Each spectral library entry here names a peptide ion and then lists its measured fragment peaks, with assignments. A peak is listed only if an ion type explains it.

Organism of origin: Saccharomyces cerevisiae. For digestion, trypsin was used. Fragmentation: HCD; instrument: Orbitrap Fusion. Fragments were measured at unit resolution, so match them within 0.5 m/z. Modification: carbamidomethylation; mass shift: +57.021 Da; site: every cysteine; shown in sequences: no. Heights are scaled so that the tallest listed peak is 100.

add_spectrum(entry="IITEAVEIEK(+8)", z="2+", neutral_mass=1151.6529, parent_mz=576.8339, peaks=[(137.1,5,"y1-H2O+"),(155.1,6,"y1+"),(199.1,100,"a2+"),(227.2,33,"b2+"),(266.2,3,"y2-H2O+"),(284.1,6,"y2+"),(300.2,3,"a3+"),(328.2,4,"b3+"),(397.3,10,"y3+"),(454.7,4,"y8-H2O++"),(508.3,3,"y4-H2O+"),(511.5,9,"y9-H2O++"),(526.2,10,"y4+"),(568.0,13,"parent-H2O++"),(625.3,10,"y5+"),(626.3,4,"y5+ 13C"),(696.4,20,"y6+"),(697.3,8,"y6+ 13C"),(825.4,12,"y7+"),(826.3,6,"y7+ 13C"),(926.5,91,"y8+"),(927.4,47,"y8+ 13C"),(1039.5,9,"y9+"),(1040.5,5,"y9+ 13C")])
ID confidence: high